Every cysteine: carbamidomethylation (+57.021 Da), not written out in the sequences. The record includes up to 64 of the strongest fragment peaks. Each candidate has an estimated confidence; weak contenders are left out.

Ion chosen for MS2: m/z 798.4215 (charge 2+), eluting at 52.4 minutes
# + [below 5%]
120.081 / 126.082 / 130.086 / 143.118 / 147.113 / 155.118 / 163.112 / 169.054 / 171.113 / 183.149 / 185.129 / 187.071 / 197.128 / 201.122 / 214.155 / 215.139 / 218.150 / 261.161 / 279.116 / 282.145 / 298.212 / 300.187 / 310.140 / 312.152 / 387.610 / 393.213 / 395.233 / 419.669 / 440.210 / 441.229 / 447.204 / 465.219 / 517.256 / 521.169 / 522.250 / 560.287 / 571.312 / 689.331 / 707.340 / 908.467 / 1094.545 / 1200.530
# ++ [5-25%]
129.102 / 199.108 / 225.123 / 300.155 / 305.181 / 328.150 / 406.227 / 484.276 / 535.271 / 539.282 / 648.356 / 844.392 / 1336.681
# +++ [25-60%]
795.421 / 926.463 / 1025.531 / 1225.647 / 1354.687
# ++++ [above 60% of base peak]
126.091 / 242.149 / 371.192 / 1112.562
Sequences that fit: {"(ac)-AKELSVMFIETSAK": "uncertain", "AK(ac)ELSVMFIETSAK": "outside chance"}
These differ only in where the modification sits.
Organism: Homo sapiens
Peak assignments (best match): imm F 120.081; y1-H2O 129.102; y1-NH3 130.086; y1 147.113; y2-NH3 201.122; a2 214.155; y2 218.150; b2-NH3 225.123; b2 242.149; internal FI 261.161; internal MF 279.116; y3 305.181; b3 371.192; y4 406.227; internal SVMF 465.219; b4 484.276; y5-H2O 517.256; y5 535.271; b5 571.312; y6 648.356; y7 795.421; y8 926.463; y9 1025.531; y10-H2O 1094.545; y10 1112.562; y11 1225.647; y12-H2O 1336.681; y12 1354.687

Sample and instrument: Organism: Homo sapiens. Digested with trypsin. Spectra were acquired by HCD fragmentation.